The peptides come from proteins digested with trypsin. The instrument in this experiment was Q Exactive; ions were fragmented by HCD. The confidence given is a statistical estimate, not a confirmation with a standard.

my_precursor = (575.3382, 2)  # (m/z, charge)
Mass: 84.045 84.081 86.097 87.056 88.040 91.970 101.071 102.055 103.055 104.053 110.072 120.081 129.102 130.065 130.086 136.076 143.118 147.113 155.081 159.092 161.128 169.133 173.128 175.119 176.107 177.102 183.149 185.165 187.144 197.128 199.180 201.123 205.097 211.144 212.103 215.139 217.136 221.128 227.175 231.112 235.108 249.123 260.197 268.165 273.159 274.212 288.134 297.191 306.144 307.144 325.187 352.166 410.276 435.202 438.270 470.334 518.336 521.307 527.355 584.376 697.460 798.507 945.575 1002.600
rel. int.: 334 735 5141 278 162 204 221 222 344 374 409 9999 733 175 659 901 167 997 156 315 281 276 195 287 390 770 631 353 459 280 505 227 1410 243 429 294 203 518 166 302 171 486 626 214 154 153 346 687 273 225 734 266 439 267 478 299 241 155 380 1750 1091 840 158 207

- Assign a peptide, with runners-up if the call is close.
  1) FGFTLGGPIIK 99%

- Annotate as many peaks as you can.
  [(84.081, "immonium K-NH3"), (86.097, "immonium L/I"), (120.081, "immonium F"), (129.102, "y1-H2O"), (130.086, "y1-NH3"), (147.113, "y1"), (155.081, "internal-GP"), (177.102, "a2"), (183.149, "internal-PI-CO"), (187.144, "internal-TL-CO"), (197.128, "internal-TL-H2O"), (199.180, "internal-II-CO"), (205.097, "b2"), (211.144, "internal-PI"), (212.103, "internal-GGP"), (215.139, "internal-TL"), (221.128, "internal-FT-CO"), (227.175, "internal-II"), (231.112, "internal-FT-H2O"), (249.123, "internal-FT"), (260.197, "y2"), (268.165, "internal-GPI"), (288.134, "internal-GFT-H2O"), (306.144, "internal-GFT"), (325.187, "internal-LGGP"), (352.166, "b3"), (435.202, "b4-H2O"), (470.334, "y4"), (527.355, "y5"), (584.376, "y6"), (697.460, "y7"), (798.507, "y8"), (945.575, "y9"), (1002.600, "y10")]

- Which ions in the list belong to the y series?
  y1, y2, y4, y5, y6, y7, y8, y9 and y10.

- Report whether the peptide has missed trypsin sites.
  It has none.

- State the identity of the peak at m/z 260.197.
  m/z 260.197 represents y2, namely the last 2 residues (IK), charge 1+.